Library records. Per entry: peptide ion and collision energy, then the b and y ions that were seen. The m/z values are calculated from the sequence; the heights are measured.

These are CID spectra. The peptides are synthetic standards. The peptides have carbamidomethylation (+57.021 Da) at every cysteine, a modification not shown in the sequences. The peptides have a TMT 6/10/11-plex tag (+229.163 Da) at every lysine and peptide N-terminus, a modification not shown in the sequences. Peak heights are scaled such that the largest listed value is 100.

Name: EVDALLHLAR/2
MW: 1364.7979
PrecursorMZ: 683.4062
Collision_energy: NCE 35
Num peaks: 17
359.240 20 y3
458.281 8 b2
496.299 10 y4
504.303 36 y9(2+)
560.832 19 b8(2+)
573.308 89 b3
596.350 15 b9(2+)
609.383 8 y5
644.345 14 b4
722.467 6 y6
757.429 21 b5
793.504 100 y7
870.513 39 b6
908.531 17 y8
1007.600 30 y9
1120.656 7 b8
1191.693 15 b9

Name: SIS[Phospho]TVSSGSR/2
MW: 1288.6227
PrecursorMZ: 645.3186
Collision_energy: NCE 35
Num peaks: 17
262.151 3 y2
317.202 18 b1
319.172 9 y3
406.204 22 y4
430.286 20 b2
487.221 2 y9(2+)
493.237 74 y5
592.305 11 y6
693.353 100 y7
698.332 3 b4
797.401 22 b5
860.351 11 y8
884.433 2 b6
971.465 1 b7
973.435 4 y9
1028.486 2 b8
1115.518 4 b9

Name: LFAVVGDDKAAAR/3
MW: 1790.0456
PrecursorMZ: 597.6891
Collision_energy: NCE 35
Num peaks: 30
175.119 6 y1
246.156 2 y2
317.193 2 y3
343.254 20 b1
373.248 100 y5(2+)
388.230 5 y4
430.761 96 y6(2+)
488.275 10 y7(2+)
490.323 16 b2
516.785 16 y8(2+)
561.360 22 b3
566.320 10 y9(2+)
615.854 12 y10(2+)
651.372 26 y11(2+)
660.428 40 b4
702.419 20 b9(2+)
724.907 82 y12(2+)
737.937 32 b10(2+)
745.488 9 y5
759.497 23 b5
773.456 43 b11(2+)
808.974 45 b12(2+)
816.518 28 b6
860.515 6 y6
931.545 41 b7
975.542 2 y7
1032.564 7 y8
1046.572 26 b8
1131.632 6 y9
1230.700 1 y10

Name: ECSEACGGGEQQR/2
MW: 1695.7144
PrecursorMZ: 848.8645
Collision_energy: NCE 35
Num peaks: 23
359.213 20 b1
431.236 19 y3
519.243 9 b2
560.279 5 y4
606.275 6 b3
617.300 3 y5
669.762 6 y12(2+)
674.322 37 y6
731.343 45 y7
735.318 100 b4
806.355 43 b5
891.374 22 y8
962.411 84 y9
966.386 56 b6
1023.407 12 b7
1080.429 22 b8
1091.453 14 y10
1137.450 10 b9
1178.485 27 y11
1266.493 60 b10
1338.516 43 y12
1394.551 10 b11
1522.610 33 b12